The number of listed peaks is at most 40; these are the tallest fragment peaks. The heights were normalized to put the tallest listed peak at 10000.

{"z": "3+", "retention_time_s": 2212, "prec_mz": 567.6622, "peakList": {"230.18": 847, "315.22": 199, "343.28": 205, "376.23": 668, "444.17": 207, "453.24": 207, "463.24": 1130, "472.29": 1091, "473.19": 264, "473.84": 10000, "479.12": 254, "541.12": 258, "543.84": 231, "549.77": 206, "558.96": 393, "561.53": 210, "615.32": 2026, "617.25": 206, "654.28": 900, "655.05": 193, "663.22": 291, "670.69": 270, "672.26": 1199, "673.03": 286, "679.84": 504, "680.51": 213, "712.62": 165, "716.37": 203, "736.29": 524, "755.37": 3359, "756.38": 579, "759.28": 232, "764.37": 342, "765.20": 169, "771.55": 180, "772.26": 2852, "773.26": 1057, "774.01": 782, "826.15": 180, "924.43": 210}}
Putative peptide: (tmt)-IEPADAHVLQK(tmt) with a sodium ion in place of a proton (+21.982 Da); the site is not settled
Estimated confidence: very likely
Alternatives: none close
Marked peaks:
ion	m/z
y1 +K(tmt)	376.23
y3 +LQ	617.25
y4 +V	716.37
y6 +AH	924.43
y6(2+)	463.24
y9(2+) +PAD(na)	615.32
y10(2+) +E	679.84
b1 +(tmt)-I	343.28
b2 +E	472.29
b10-H2O(2+)	654.28
b2 isotope	473.19

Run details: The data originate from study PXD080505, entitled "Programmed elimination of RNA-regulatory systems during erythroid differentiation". The study's record names Homo sapiens and Mus musculus. Sample conditions: material: sorted blood reticulocytes; method: TMT multiplexed, SPS-MS3 with FAIMS; fraction: BPRP fraction 04. The proteins had been digested by trypsin. The data were collected using CID fragmentation. Fragments were measured at unit resolution, so match them within 0.5 m/z.